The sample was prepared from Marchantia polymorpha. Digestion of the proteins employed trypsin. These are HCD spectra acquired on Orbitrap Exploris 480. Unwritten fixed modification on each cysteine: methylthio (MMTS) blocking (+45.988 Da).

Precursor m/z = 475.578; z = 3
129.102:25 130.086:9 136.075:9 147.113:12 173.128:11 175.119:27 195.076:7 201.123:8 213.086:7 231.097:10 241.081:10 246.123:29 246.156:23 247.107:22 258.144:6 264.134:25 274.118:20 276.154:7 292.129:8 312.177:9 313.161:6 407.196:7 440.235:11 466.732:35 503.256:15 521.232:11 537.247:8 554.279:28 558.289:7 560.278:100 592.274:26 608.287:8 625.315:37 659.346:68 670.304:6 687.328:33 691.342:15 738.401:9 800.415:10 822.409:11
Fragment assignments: 175.119 = y1; 312.177 = y2; 440.235 = y3; 554.279 = y4; 625.315 = y5; 313.161 = y5^2+; 738.401 = y6; 558.289 = b6; 687.328 = b7; 800.415 = b8; 537.247 = y4-NH3; 608.287 = y5-NH3; 670.304 = b7-NH3; 258.144 = GSL internal
Proposed peptide: KGSLN[Deamidated]GELANQHR (good, 90%)
Modifications: deamidation on N5
Formula: C58H97N21O21
Backbone bonds with an ion: 7 of 12
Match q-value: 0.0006
From protein: Calcium-transporting ATPase (AXG93_4492s1310, A0A176W5D5)
Taxon: Marchantia polymorpha
Measured neutral mass: 1423.712 Da
Residues the ladder does not order: K1-G6